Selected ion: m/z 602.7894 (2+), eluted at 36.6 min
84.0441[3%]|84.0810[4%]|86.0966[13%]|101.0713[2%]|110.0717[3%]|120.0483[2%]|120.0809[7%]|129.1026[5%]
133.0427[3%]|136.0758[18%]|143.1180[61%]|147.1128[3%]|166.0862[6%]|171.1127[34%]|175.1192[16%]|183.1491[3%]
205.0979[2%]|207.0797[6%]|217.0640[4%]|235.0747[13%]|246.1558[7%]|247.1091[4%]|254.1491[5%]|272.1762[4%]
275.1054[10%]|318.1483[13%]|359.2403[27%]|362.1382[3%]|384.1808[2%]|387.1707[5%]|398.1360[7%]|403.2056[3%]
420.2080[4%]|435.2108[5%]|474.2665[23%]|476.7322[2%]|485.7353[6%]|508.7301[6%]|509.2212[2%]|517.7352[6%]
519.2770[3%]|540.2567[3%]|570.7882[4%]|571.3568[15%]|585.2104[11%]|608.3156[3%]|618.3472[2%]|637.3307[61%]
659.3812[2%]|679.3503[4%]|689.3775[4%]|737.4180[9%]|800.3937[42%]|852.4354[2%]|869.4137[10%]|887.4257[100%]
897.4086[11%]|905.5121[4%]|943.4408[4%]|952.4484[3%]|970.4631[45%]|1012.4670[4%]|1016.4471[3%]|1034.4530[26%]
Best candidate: AVM[+15.9949]SYYDLAR
Est. probability: 0.99
Elemental formula: C53H81N13O17S | Calculated monoisotopic mass: 1203.5594 Da | Bonds covered: 8 of 9 | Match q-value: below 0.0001 | Source protein: Tetratricopeptide repeat protein 15 (SMACR_01102, A0A8S8ZTX9) | Organism: Sordaria macrospora | Order not fixed by the main ion series: A1-V2
Fragment ions: 175.12 (y1); 246.16 (y2); 359.24 (y3); 474.27 (y4); 637.33 (y5); 800.39 (y6); 887.43 (y7); 1034.45 (y8); 517.74 (y8^2); 171.11 (b2); 318.15 (b3); 869.41 (y7-H2O); 435.21 (y7-H2O^2); 970.46 (y8-CH4SO); 1016.45 (y8-H2O); 485.74 (y8-CH4SO^2); 508.73 (y8-H2O^2); 509.22 (y8-NH3^2); 254.15 (b3-CH4SO); 387.17 (b4-H2O); 143.12 (a2); 570.79 (p-CH4SO^2); 207.08 (int. M[+15.9949]S-CO); 217.06 (int. M[+15.9949]S-H2O); 235.07 (int. M[+15.9949]S); 247.11 (int. VM[+15.9949]); 398.14 (int. M[+15.9949]SY); 86.10 (immonium L/I); 136.08 (immonium Y)

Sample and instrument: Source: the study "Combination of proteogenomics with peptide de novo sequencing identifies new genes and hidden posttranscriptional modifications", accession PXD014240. The material is from Sordaria macrospora. The sample: strain: R19027 (wild type); genotype: wild type; genome: PRJNA391581; material: mycelium; time: 7 days; medium: BMM liquid medium; method: trypsin digestion, pH 8. Peptides were produced with trypsin as the protease.